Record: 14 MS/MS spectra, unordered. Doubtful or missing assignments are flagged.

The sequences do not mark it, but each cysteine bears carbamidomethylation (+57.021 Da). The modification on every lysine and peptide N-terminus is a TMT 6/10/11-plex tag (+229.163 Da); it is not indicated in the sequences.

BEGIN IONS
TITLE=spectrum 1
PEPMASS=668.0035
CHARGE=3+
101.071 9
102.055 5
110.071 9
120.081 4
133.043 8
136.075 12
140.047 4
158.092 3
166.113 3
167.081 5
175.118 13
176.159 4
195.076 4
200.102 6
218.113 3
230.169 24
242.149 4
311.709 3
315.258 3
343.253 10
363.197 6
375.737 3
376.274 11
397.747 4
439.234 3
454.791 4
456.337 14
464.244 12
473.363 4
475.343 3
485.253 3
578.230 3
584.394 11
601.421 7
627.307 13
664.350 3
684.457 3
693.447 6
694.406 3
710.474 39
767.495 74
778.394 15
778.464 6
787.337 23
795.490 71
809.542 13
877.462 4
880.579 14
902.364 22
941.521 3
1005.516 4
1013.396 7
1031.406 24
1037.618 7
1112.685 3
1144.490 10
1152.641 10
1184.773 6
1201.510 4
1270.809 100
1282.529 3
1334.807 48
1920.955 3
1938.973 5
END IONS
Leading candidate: unidentified
Measured neutral mass: 2000.989 Da

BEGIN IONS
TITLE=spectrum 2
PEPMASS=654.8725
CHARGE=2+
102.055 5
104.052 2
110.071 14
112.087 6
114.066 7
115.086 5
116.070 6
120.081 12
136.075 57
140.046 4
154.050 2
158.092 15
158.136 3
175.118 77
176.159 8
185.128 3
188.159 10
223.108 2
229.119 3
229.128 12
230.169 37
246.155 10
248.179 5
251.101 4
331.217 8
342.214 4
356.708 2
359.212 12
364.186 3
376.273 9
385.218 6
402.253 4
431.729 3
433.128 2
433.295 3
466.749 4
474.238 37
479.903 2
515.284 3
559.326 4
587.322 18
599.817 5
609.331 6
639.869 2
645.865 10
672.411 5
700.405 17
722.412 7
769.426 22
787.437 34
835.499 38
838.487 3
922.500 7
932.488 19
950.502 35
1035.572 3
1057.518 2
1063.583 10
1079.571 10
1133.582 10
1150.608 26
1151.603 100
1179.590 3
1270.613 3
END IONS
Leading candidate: EDLLSYIAR (prob. 0.99)
Bond coverage: 8 of 8
Protein's organism: Nematostella vectensis
Measured neutral mass: 1307.730 Da
Ions assigned: 175.118 (y1); 136.075 (immonium Y); 835.499 (y7); 474.238 (b2); 230.169 (tag ion); 950.502 (b6); 787.437 (b5); 769.426 (b5-H2O); 932.488 (b6-H2O); 587.322 (b3); 700.405 (b4); 158.092 (y1-NH3); 229.128 (y2-NH3); 359.212 (b1); 645.865 (precursor-H2O 2+); 246.155 (y2); 1063.583 (b7); 331.217 (a1); 922.500 (a6); 722.412 (y6); 609.331 (y5); 112.087 (immonium R-NH3); 102.055 (immonium E); 672.411 (a4); 342.214 (y3-NH3); 559.326 (a3); 251.101 (internal-SY); 185.128 (internal-IA); 229.119 (internal-DL); 364.186 (internal-LSY); 223.108 (internal-SY-CO)

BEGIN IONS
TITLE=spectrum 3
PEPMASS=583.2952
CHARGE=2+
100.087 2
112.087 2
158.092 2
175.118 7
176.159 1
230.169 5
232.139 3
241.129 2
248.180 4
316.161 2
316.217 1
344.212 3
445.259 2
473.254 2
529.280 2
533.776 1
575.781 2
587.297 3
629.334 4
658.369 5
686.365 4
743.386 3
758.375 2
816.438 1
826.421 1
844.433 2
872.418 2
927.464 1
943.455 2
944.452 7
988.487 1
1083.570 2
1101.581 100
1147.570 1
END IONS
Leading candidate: NEGGVGTM[Oxidation]R (prob. 0.95)
Bond coverage: 7 of 8
Protein's organism: Nematostella vectensis
Measured neutral mass: 1164.576 Da
Ions assigned: 175.118 (y1); 230.169 (tag ion); 658.369 (a5); 686.365 (b5); 629.334 (y7-CH4SO); 587.297 (b4); 743.386 (b6); 344.212 (b1); 473.254 (b2); 844.433 (b7); 158.092 (y1-NH3); 445.259 (a2); 758.375 (y8-CH4SO); 112.087 (immonium R-NH3); 816.438 (a7); 316.217 (a1); 826.421 (b7-H2O); 927.464 (b8-CH4SO)

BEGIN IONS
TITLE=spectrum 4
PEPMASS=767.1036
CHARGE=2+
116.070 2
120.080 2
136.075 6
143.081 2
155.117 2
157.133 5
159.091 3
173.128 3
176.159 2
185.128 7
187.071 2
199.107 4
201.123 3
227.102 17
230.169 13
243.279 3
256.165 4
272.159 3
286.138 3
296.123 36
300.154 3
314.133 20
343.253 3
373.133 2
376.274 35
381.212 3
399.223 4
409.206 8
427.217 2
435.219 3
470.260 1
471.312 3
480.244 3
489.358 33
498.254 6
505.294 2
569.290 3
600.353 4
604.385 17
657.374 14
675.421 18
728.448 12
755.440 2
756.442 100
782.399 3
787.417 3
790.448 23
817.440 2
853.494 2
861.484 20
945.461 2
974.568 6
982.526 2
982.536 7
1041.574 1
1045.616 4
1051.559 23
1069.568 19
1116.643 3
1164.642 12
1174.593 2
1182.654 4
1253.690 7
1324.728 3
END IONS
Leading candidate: no confident match
Measured neutral mass: 1532.193 Da

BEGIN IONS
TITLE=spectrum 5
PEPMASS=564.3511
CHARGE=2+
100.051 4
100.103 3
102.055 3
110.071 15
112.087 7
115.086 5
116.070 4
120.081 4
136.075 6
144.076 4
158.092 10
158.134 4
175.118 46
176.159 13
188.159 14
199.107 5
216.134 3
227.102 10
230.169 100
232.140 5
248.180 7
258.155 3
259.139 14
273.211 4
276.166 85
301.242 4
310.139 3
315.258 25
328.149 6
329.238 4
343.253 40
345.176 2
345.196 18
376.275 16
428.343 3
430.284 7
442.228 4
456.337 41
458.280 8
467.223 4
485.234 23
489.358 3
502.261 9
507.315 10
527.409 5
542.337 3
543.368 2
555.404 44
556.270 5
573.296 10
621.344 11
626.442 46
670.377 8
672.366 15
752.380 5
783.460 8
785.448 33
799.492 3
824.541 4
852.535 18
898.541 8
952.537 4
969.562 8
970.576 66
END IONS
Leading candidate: ILVAPETR (prob. 0.90)
Bond coverage: 6 of 7
Measured neutral mass: 1126.688 Da
Ions assigned: 230.169 (tag ion); 276.166 (y2); 175.118 (y1); 626.442 (b4); 555.404 (b3); 456.337 (b2); 343.253 (b1); 785.448 (y7); 315.258 (a1); 485.234 (y4-NH3); 852.535 (b6); 672.366 (y6); 259.139 (y2-NH3); 158.092 (y1-NH3); 573.296 (y5); 227.102 (internal-PE); 502.261 (y4); 112.087 (immonium R-NH3); 328.149 (internal-PET); 199.107 (internal-PE-CO); 556.270 (y5-NH3); 527.409 (a3); 824.541 (a6); 102.055 (immonium E); 310.139 (internal-PET-H2O); 428.343 (a2); 258.155 (y2-H2O)

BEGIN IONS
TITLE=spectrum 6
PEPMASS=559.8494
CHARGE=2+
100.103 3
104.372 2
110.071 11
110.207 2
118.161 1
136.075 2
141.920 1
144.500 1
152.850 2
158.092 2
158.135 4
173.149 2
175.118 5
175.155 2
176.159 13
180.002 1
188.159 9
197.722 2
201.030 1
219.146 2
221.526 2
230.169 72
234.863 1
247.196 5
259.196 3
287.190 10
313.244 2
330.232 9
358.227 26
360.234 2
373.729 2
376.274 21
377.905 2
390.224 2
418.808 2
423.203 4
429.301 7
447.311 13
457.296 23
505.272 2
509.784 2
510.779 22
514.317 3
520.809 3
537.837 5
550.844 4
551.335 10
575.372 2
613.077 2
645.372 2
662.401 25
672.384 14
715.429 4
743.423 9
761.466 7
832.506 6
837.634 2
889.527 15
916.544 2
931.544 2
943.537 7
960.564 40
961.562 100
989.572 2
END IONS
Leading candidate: GAVTNAK (prob. 0.65)
Measured neutral mass: 1117.684 Da
Ions assigned: 230.169 (tag ion); 358.227 (b2); 662.401 (y4); 457.296 (b3); 376.274 (y1); 672.384 (b5); 447.311 (y2); 551.335 (precursor-NH3 2+); 287.190 (b1); 743.423 (b6); 330.232 (a2); 761.466 (y5); 429.301 (a3); 832.506 (y6); 550.844 (precursor-H2O 2+); 715.429 (a6); 259.196 (a1); 645.372 (y4-NH3)

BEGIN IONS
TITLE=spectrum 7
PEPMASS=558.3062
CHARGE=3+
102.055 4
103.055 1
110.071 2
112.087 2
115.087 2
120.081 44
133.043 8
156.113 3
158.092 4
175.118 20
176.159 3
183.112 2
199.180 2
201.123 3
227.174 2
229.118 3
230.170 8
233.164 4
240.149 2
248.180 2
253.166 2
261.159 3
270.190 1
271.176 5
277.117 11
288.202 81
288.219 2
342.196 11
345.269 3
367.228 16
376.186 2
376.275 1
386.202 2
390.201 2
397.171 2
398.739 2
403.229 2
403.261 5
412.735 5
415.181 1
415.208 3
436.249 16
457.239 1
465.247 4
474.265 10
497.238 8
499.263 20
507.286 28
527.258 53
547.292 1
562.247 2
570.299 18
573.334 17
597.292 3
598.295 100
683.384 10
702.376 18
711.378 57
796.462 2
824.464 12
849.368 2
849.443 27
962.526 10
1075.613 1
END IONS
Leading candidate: HCALLFEVADLR (prob. 0.99)
Bond coverage: 11 of 11
Protein's organism: Nematostella vectensis
Measured neutral mass: 1671.897 Da
Ions assigned: 598.295 (b3); 288.202 (y2); 711.378 (b4); 527.258 (b2); 120.081 (immonium F); 849.443 (y7); 499.263 (a2); 175.118 (y1); 702.376 (y6); 570.299 (a3); 573.334 (y5); 367.228 (b1); 824.464 (b5); 277.117 (internal-FE); 962.526 (y8); 683.384 (a4); 474.265 (y4); 230.170 (tag ion); 133.043 (immonium C(cam)); 271.176 (y2-NH3); 412.735 (b5 2+); 158.092 (y1-NH3); 233.164 (internal-LF-CO); 102.055 (immonium E); 201.123 (internal-EV-CO); 261.159 (internal-LF); 229.118 (internal-EV); 796.462 (a5); 403.229 (y3); 110.071 (immonium H); 227.174 (internal-LL); 386.202 (y3-NH3); 112.087 (immonium R-NH3); 199.180 (internal-LL-CO); 376.186 (internal-FEV); 390.201 (internal-LFE); 270.190 (y2-H2O); 457.239 (y4-NH3); 1075.613 (y9); 415.181 (internal-EVAD)

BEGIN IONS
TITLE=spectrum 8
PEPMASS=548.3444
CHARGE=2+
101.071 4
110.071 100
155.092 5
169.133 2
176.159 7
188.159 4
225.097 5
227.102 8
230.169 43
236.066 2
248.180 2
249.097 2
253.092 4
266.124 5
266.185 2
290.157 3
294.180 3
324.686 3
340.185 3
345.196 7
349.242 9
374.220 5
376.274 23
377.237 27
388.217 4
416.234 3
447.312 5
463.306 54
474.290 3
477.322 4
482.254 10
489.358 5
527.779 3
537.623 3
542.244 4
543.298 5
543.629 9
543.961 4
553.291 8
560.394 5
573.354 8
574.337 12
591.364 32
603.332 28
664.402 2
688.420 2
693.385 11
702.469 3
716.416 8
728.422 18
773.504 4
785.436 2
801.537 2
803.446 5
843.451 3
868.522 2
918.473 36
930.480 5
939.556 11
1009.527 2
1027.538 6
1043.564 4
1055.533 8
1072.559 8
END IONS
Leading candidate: none found
Measured neutral mass: 1094.674 Da

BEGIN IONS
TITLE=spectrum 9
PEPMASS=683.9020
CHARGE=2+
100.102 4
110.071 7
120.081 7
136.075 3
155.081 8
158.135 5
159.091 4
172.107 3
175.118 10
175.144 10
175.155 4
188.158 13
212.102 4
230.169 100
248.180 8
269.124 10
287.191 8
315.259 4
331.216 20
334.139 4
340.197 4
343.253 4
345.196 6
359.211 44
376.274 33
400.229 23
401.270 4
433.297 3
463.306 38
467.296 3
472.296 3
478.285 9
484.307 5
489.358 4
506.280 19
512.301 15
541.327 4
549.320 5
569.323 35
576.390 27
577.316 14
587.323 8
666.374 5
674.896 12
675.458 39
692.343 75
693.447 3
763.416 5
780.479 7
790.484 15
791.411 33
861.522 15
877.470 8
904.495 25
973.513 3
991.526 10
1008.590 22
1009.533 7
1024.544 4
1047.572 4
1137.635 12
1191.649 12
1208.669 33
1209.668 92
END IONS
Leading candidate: EDLGFISK (prob. 0.60)
Measured neutral mass: 1365.789 Da
Ions assigned: 230.169 (tag ion); 359.211 (b1); 463.306 (y2); 376.274 (y1); 791.411 (b5); 576.390 (y3); 904.495 (b6); 1008.590 (y7); 331.216 (a1); 674.896 (precursor-H2O 2+); 991.526 (b7); 587.323 (b3); 780.479 (y5); 120.081 (immonium F); 763.416 (a5); 973.513 (b7-H2O)

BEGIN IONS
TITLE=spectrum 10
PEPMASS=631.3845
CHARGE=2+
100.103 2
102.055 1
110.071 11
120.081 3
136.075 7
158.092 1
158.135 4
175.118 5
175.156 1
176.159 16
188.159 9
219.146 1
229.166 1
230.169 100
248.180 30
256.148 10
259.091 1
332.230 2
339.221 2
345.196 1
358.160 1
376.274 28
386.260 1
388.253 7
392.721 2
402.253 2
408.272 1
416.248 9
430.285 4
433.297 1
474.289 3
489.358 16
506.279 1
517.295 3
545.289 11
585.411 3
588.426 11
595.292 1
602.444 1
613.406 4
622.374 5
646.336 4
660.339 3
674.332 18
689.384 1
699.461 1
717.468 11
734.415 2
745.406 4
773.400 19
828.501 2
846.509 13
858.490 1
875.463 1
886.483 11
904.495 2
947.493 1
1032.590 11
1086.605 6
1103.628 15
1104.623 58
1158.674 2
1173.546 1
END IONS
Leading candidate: no peptide assigned
Measured neutral mass: 1260.754 Da

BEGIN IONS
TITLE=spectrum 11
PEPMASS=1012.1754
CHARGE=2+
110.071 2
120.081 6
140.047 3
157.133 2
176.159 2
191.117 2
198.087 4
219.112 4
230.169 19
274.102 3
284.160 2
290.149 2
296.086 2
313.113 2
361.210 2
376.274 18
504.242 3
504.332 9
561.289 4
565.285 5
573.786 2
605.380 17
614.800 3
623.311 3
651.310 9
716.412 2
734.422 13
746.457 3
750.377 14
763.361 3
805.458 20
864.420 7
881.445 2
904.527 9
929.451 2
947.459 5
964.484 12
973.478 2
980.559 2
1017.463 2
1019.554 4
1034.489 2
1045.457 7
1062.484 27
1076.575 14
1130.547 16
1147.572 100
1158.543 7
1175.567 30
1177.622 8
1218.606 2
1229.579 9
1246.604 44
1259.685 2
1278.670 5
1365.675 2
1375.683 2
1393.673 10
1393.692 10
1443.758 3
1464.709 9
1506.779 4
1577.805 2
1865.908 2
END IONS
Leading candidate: no peptide assigned
Measured neutral mass: 2022.336 Da

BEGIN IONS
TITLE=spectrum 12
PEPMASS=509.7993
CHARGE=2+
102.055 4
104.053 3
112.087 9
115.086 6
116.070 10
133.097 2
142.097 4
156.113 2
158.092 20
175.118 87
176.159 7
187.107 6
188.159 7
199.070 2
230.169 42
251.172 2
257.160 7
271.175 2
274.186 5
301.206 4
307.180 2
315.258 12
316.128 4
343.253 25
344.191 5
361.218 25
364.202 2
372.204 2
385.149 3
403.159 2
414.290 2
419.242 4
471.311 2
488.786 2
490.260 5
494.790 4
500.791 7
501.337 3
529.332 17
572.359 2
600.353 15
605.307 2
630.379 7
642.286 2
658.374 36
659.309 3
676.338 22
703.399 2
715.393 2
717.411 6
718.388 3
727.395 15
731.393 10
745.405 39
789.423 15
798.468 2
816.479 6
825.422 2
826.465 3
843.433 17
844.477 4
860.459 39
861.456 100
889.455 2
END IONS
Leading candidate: AIGEMLR (prob. 0.35) or ALGEMLR (prob. 0.35)
Measured neutral mass: 1017.584 Da
Ions assigned (top candidate): 175.118 (y1); 230.169 (tag ion); 158.092 (y1-NH3); 600.353 (b4); 731.393 (b5); 112.087 (immonium R-NH3); 500.791 (precursor-H2O 2+); 816.479 (a6); 301.206 (b1); 844.477 (b6); 419.242 (y3); 102.055 (immonium E); 104.053 (immonium M); 826.465 (b6-H2O); 718.388 (y6); 271.175 (y2-NH3); 703.399 (a5); 572.359 (a4); 471.311 (b3); 414.290 (b2); 605.307 (y5)

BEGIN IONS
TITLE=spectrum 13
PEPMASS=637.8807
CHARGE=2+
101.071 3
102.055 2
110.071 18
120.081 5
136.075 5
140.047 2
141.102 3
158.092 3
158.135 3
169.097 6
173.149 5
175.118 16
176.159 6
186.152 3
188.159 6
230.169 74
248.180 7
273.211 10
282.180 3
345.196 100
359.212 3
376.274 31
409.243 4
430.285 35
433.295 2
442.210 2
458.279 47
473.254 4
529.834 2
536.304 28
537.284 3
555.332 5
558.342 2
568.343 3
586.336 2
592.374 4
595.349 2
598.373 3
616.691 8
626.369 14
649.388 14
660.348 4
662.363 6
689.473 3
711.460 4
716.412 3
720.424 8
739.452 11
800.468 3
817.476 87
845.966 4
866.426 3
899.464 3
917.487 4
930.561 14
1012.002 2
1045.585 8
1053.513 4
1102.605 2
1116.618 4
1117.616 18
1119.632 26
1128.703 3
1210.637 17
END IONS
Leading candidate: DIPAICK (prob. 0.90)
Bond coverage: 6 of 6
Protein's organism: Nematostella vectensis
Measured neutral mass: 1273.747 Da
Ions assigned: 345.196 (b1); 817.476 (y5); 230.169 (tag ion); 458.279 (b2); 430.285 (a2); 376.274 (y1); 536.304 (y2); 626.369 (b4); 930.561 (y6); 649.388 (y3); 739.452 (b5); 720.424 (y4); 169.097 (internal-PA); 555.332 (b3); 409.243 (y5 2+); 711.460 (a5); 282.180 (internal-IPA); 598.373 (a4); 141.102 (internal-PA-CO); 442.210 (internal-PAIC)

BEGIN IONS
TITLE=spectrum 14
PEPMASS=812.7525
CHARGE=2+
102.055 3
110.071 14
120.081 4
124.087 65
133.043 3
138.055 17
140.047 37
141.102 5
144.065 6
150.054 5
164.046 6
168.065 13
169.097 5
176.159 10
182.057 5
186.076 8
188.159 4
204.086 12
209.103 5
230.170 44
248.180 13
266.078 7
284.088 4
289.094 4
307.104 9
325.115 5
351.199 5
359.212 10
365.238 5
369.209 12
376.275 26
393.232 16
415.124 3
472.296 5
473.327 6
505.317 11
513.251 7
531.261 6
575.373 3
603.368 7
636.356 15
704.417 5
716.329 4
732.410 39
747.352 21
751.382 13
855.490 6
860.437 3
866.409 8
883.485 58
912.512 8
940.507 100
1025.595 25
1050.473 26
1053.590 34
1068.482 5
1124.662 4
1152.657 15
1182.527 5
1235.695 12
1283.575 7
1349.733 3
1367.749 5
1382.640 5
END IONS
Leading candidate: no reliable match
Measured neutral mass: 1623.490 Da

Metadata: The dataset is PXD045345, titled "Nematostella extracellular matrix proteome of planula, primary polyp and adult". This sample is of Nematostella vectensis origin. The proteins were cleaved with trypsin. The measurements were made on Q Exactive.